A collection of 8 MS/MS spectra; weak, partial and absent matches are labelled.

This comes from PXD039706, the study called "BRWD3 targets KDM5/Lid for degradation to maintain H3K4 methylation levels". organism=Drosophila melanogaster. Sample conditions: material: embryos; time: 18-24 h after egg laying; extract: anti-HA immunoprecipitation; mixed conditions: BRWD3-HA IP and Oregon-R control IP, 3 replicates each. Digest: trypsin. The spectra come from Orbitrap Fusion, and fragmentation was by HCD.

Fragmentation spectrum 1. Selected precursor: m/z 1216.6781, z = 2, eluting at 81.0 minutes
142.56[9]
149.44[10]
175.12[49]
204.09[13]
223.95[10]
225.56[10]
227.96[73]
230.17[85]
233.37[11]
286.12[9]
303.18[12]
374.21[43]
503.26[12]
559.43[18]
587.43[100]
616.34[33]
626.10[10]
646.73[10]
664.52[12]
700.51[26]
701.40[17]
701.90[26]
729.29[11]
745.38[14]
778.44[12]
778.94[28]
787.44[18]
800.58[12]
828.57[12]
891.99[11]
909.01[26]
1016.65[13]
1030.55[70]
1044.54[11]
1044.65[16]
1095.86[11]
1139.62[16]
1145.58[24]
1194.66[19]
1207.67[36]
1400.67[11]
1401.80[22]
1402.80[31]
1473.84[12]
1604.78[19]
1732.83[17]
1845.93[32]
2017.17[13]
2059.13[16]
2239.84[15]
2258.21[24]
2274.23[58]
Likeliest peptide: (+229.16)-K(+229.16)IQSELEDATIELEAQR picked at isotope +1, probability 99%
Matched intensity: 59%; Bond coverage: 13 of 16; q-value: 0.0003
Peak assignments:
m/z 175.12: y1 +R
m/z 303.18: y2 +Q
m/z 374.21: y3 +A
m/z 503.26: y4 +E
m/z 616.34: y5 +L
m/z 745.38: y6 +E
m/z 1030.55: y9 +ATI
m/z 1145.58: y10 +D
m/z 587.43: b1 +(+229.16)-K(+229.16)
m/z 700.51: b2 +I
m/z 828.57: b3 +Q
m/z 1044.65: b5 +SE
m/z 1401.80: b8 +LED
m/z 701.40: b8++
m/z 787.44: b10++ +AT
m/z 778.44: b10-H2O++
m/z 559.43: a1
m/z 800.58: a3
m/z 1016.65: a5
m/z 1207.67: precursor-NH3++
m/z 230.17: whole tag
m/z 701.90: b8++ isotope
m/z 778.94: b10-H2O++ isotope
m/z 1402.80: b8 isotope

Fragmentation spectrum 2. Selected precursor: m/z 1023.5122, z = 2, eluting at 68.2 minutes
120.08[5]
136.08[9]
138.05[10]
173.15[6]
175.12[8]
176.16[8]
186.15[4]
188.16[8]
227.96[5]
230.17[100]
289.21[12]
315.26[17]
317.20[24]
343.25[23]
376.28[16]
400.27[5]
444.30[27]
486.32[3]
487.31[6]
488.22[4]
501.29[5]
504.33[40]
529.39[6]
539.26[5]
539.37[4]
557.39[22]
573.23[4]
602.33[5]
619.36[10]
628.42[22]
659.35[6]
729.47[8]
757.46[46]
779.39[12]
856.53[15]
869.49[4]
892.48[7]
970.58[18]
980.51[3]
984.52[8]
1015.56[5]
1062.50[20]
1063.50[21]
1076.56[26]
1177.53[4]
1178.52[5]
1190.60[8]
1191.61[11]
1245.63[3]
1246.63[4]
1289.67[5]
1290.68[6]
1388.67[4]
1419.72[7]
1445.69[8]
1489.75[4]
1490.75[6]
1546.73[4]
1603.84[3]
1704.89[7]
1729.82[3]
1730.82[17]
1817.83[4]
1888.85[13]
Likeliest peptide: (+229.16)-SPSTGPIDFNYVYNSR, probability 99%
Matched intensity: 35%; Bond coverage: 9 of 15; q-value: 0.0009
Peak assignments:
m/z 175.12: y1 +R
m/z 539.26: y4 +YNS
m/z 1062.50: y8
m/z 1177.53: y9 +D
m/z 1729.82: y15
m/z 317.20: b1 +(+229.16)-S
m/z 501.29: b3 +PS
m/z 602.33: b4 +T
m/z 659.35: b5 +G
m/z 869.49: b7 +PI
m/z 984.52: b8 +D
m/z 1245.63: b10 +FN
m/z 1489.75: b12-H2O
m/z 289.21: a1
m/z 120.08: F immonium
m/z 136.08: Y immonium
m/z 230.17: whole tag
m/z 1063.50: y8 isotope
m/z 1178.52: y9 isotope
m/z 1246.63: b10 isotope
m/z 1490.75: b12-H2O isotope

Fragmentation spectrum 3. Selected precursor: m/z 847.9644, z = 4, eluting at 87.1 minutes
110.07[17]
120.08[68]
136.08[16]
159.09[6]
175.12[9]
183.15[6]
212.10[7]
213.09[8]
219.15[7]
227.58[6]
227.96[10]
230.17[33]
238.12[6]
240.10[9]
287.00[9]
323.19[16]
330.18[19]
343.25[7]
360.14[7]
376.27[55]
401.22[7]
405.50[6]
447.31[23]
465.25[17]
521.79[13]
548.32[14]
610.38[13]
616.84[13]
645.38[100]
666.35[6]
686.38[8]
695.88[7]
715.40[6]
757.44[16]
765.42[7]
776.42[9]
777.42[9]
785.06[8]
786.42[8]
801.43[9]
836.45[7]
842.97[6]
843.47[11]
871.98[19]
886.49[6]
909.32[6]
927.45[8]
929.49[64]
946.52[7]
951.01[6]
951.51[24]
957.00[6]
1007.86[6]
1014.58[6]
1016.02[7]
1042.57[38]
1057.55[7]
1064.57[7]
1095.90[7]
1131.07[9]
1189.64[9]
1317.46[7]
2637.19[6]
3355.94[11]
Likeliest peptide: (+229.16)-LTGGNEAGIFVTAVQP(+15.99)GSPASLQGLMPGDK(+229.16) picked at isotope +2, probability 85%; none of these, probability 15%
Matched intensity: 51%; Bond coverage: 10 of 29
Peak assignments:
m/z 376.27: y1 +K(+229.16)
m/z 548.32: y3 +GD
m/z 645.38: y4 +P
m/z 323.19: y4++
m/z 776.42: y5 +M
m/z 946.52: y7 +GL
m/z 343.25: b1 +(+229.16)-L
m/z 801.43: b6
m/z 929.49: b8 +AG
m/z 1042.57: b9 +I
m/z 1189.64: b10 +F
m/z 465.25: y7-NH3++
m/z 1057.55: y8-NH3
m/z 1014.58: a9
m/z 120.08: F immonium
m/z 230.17: whole tag
m/z 777.42: y5 isotope

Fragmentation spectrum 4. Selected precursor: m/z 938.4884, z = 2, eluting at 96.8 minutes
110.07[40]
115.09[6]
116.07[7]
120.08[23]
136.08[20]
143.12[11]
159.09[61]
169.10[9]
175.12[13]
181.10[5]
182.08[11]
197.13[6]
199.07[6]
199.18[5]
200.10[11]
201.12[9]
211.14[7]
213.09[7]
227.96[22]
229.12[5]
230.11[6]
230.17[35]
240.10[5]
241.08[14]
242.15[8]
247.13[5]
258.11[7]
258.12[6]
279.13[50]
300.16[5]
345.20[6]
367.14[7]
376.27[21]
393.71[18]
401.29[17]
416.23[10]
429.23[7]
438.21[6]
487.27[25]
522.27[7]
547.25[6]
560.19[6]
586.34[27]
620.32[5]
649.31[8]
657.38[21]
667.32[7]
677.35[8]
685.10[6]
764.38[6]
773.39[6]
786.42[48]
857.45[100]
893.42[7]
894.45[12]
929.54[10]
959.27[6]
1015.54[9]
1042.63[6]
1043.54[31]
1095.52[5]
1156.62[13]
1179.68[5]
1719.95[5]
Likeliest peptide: (+229.16)-DAAVAEAWLIAQEPY, probability 99%
Matched intensity: 56%; Bond coverage: 11 of 14; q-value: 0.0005
Peak assignments:
m/z 182.08: y1 +Y
m/z 279.13: y2 +P
m/z 345.20: b1 +(+229.16)-D
m/z 416.23: b2 +A
m/z 487.27: b3 +A
m/z 586.34: b4 +V
m/z 657.38: b5 +A
m/z 786.42: b6 +E
m/z 857.45: b7 +A
m/z 1043.54: b8 +W
m/z 1156.62: b9 +L
m/z 1015.54: a8
m/z 200.10: int. AQ
m/z 230.11: int. QE-CO
m/z 240.10: int. QE-H2O
m/z 242.15: int. AAV
m/z 258.11: int. QE
m/z 258.12: int. AW
m/z 300.16: int. VAE
m/z 136.08: Y immonium
m/z 159.09: W immonium
m/z 230.17: whole tag

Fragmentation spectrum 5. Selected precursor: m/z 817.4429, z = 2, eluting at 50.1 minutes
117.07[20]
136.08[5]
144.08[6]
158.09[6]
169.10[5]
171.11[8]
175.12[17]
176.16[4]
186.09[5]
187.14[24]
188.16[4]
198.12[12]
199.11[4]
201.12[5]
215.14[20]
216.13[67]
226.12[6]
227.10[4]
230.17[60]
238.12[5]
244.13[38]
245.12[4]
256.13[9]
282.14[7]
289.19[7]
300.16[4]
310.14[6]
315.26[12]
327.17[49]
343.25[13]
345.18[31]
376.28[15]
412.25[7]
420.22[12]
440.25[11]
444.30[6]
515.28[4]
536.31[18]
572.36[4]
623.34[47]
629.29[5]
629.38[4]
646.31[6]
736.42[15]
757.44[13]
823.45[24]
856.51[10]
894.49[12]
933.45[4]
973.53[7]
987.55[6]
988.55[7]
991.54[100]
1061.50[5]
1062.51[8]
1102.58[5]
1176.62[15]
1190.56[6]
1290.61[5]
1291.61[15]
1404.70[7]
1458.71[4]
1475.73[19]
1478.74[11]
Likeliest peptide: (+229.16)-LTQGAGVMPEGTSR picked at isotope +1, probability 90%
Matched intensity: 25%; Bond coverage: 10 of 13; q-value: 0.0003
Peak assignments:
m/z 175.12: y1 +R
m/z 420.22: y4 +GTS
m/z 646.31: y6 +PE
m/z 933.45: y9 +GVM
m/z 1061.50: y11 +GA
m/z 1290.61: y13 +TQ
m/z 343.25: b1 +(+229.16)-L
m/z 444.30: b2 +T
m/z 572.36: b3 +Q
m/z 629.38: b4 +G
m/z 757.44: b6 +AG
m/z 856.51: b7 +V
m/z 987.55: b8 +M
m/z 158.09: y1-NH3
m/z 245.12: y2-NH3
m/z 629.29: y6-NH3
m/z 315.26: a1
m/z 230.17: whole tag
m/z 988.55: b8 isotope
m/z 1062.51: y11 isotope
m/z 1291.61: y13 isotope

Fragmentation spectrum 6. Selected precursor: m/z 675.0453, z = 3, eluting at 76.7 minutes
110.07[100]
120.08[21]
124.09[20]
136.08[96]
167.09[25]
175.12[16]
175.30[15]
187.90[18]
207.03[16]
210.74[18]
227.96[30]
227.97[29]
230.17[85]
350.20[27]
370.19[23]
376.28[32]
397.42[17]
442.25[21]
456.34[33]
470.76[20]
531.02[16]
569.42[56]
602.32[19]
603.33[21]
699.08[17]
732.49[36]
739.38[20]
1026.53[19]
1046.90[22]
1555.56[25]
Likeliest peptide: (+229.16)-LLIYYTSSLHSGVPSR picked at isotope +1, probability 90%
Matched intensity: 57%; Bond coverage: 7 of 15; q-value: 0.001
Peak assignments:
m/z 175.12: y1 +R
m/z 602.32: y6
m/z 739.38: y7 +H
m/z 370.19: y7++
m/z 1026.53: y10 +SSL
m/z 456.34: b2 +(+229.16)-LL
m/z 569.42: b3 +I
m/z 732.49: b4 +Y
m/z 110.07: H immonium
m/z 136.08: Y immonium
m/z 230.17: whole tag
m/z 603.33: y6 isotope

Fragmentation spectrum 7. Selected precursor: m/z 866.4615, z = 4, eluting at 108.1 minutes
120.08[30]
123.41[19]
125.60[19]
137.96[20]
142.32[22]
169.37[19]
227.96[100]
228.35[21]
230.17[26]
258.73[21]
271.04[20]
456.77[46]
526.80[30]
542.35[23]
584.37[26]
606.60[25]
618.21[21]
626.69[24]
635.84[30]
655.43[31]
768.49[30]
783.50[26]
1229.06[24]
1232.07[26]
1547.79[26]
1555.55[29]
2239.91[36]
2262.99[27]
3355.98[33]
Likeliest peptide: (+229.16)-AIGALQEASEAYLVGLFEDTNLC(+57.02)AIHAK(+229.16), probability 60%; none of these, probability 40%
Peak assignments:
m/z 584.37: y3 +HAK(+229.16)
m/z 768.49: y5 +AI
m/z 542.35: b4
m/z 655.43: b5 +L
m/z 783.50: b6 +Q
m/z 120.08: F immonium
m/z 230.17: whole tag

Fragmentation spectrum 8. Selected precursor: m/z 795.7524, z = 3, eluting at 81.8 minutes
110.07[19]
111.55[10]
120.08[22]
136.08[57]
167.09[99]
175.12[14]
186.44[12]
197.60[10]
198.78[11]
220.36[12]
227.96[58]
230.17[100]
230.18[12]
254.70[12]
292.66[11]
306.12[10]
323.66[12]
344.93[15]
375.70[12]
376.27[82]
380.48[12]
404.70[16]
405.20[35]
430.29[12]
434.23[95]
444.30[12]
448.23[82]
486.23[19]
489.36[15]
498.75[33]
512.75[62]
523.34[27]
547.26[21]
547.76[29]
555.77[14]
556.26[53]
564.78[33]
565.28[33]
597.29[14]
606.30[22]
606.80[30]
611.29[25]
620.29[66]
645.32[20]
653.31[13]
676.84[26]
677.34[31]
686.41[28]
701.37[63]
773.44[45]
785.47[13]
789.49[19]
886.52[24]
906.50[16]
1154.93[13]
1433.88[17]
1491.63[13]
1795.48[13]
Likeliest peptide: (+229.16)-EVQDH(+57.02)ESQLFLSYFK(+229.16), probability 75%; none of these, probability 25%
Peak assignments:
m/z 376.27: y1 +K(+229.16)
m/z 523.34: y2 +F
m/z 686.41: y3 +Y
m/z 773.44: y4 +S
m/z 886.52: y5 +L
m/z 701.37: b4
m/z 448.23: b5++ +H(+57.02)
m/z 512.75: b6++ +E
m/z 556.26: b7++ +S
m/z 620.29: b8++ +Q
m/z 676.84: b9++ +L
m/z 547.26: b7-H2O++
m/z 611.29: b8-H2O++
m/z 430.29: a2
m/z 110.07: H immonium
m/z 120.08: F immonium
m/z 136.08: Y immonium
m/z 230.17: whole tag
m/z 677.34: b9++ isotope